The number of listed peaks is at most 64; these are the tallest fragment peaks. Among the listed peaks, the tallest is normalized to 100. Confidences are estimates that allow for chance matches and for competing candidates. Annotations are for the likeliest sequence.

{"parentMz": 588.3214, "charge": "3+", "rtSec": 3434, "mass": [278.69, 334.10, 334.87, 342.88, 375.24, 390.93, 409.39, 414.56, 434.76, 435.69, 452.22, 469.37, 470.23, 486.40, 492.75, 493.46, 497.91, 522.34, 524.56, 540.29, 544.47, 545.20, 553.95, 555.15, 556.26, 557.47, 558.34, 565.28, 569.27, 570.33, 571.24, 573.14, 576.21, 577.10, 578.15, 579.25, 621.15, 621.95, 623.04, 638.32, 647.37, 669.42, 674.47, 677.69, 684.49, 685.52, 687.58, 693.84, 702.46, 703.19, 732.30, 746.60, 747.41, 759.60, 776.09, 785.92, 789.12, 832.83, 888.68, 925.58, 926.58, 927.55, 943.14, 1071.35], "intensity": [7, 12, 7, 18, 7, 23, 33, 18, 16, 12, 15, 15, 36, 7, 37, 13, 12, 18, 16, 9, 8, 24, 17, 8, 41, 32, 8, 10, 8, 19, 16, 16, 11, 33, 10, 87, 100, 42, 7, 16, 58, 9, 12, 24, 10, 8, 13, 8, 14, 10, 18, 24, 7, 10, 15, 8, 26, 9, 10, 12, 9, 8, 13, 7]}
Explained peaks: 409.39 (y3 +YAR), 522.34 (y4 +L), 579.25 (y5 +G), 375.24 (y7^2+ +GI), 570.33 (y11^2+), 647.37 (y13^2+ +PG), 789.12 (y16^2+ +IGL), 470.23 (b5), 1071.35 (b12), 621.15 (b14^2+ +IG), 759.60 (b16^2+ +LY), 674.47 (y6-H2O), 452.22 (b5-H2O), 785.92 (b17-H2O^2+), 732.30 (y15^2+ or y7-NH3)
Top candidate: SVIGLPGAGFDGIGLYAR (prob. 99%)
Modified residues: none
Molecular formula: C81H127N21O23
Calculated mass: 1761.9414 Da
Precursor mass error: +0.6 ppm
Bond coverage: 9 of 17
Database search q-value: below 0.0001
Measured neutral mass: 1761.942 Da
Order not fixed by the main ion series: S1-V2, I3-L5, P6-G7, A8-D11, A17-R18

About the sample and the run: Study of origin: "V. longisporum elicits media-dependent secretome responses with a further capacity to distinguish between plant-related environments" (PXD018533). organism=Verticillium longisporum. Experimental condition: strain: Vl43; material: culture supernatant (exoproteome); medium: simulated xylem medium; time: 4 days in test medium after 4 days pre-culture. Peptides were produced with trypsin as the protease. Data were collected with CID fragmentation on LTQ Orbitrap Velos. Fragment masses are of low resolution, good to about 0.5 m/z.